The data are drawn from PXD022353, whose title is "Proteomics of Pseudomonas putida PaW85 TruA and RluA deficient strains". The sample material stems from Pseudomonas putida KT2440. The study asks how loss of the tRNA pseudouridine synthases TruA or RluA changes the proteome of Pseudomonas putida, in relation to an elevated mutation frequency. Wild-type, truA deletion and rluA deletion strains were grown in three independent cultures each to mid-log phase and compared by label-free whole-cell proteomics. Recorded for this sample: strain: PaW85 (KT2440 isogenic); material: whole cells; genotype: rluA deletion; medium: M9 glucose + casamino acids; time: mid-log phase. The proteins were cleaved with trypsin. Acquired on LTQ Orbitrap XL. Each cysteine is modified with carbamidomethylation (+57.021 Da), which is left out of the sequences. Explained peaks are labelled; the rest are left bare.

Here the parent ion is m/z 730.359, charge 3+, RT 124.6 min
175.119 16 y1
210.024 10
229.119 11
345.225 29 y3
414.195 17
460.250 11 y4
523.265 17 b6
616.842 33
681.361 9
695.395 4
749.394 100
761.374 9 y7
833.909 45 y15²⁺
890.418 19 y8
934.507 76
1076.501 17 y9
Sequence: GGTAVHPALATHWEVSDDGLR 90%
PTMs: none
Formula: C95H145N29O31
Monoisotopic mass: 2188.0661 Da
Matched intensity: 38%
Backbone bonds with an ion: 7 of 20
Neutral mass: 2188.055 Da
Order not fixed by the main ion series: G1-H6, P7-H12, V15-D17, G19-L20